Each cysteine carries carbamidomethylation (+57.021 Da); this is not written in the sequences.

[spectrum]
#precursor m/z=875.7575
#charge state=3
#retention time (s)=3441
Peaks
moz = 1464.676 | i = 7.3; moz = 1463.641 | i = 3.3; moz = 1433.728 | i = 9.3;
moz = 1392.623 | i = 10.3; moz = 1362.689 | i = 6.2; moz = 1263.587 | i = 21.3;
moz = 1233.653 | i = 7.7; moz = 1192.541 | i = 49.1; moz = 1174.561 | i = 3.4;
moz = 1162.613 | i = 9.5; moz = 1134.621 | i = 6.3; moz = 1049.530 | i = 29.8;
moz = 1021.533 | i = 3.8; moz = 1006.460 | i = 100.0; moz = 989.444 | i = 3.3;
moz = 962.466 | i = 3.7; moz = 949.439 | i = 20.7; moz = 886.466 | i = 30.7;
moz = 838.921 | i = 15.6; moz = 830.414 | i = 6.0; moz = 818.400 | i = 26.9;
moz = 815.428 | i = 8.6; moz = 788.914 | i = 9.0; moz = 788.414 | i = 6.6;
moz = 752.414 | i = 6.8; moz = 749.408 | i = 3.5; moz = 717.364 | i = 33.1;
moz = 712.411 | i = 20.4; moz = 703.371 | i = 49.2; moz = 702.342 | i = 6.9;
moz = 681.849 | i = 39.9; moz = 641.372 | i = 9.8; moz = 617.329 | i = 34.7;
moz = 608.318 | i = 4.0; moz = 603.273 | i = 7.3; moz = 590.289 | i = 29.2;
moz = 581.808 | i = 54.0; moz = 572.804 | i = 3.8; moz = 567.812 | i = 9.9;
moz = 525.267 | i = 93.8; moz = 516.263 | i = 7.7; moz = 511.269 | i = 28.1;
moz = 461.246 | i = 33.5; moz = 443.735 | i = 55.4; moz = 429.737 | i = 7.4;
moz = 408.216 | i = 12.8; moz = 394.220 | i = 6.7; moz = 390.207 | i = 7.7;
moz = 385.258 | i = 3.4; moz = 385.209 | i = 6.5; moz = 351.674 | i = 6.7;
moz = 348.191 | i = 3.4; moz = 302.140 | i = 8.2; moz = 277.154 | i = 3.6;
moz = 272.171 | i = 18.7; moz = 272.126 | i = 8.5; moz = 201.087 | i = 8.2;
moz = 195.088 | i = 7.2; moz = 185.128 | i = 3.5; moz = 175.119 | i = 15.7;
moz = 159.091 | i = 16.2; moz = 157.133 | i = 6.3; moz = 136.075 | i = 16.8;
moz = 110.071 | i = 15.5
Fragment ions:
175.119	y1
390.207	y3
461.246	y4
590.289	y5
703.371	y6
818.400	y7
949.439	y8
1006.460	y9
1192.541	y10
1263.587	y11
1392.623	y12
962.466	y17(2+)
195.088	b2
603.273	b5
302.140	b5(2+)
702.342	b6
351.674	b6(2+)
815.428	b7
408.216	b7(2+)
886.466	b8
443.735	b8(2+)
1049.530	b9
525.267	b9(2+)
1162.613	b10
581.808	b10(2+)
1233.653	b11
617.329	b11(2+)
1362.689	b12
681.849	b12(2+)
1433.728	b13
717.364	b13(2+)
838.921	b15(2+)
516.263	b9-H2O(2+)
572.804	b10-H2O(2+)
608.318	b11-H2O(2+)
1021.533	a9
1134.621	a10
157.133	int LA-CO
185.128	int LA
201.087	int AE
272.126	int AEA
277.154	int YL
348.191	int LAY
385.209	int LAEA
110.071	imm(H)
136.075	imm(Y)
159.091	imm(W)
Shortlist: {"HGHRDVLAYLAEAWGMDIEATNR": 0.99}
Mods: none | Monoisotopic mass: 2624.2554 Da | Precursor error: -1.8 ppm | Species: Homo sapiens | Measured neutral mass: 2624.251 Da | Stretches of unproven order: H1-G2, H3-D5, T21-N22

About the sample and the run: The material is from Homo sapiens. Enzyme used for proteolysis: trypsin. The data were collected using HCD fragmentation.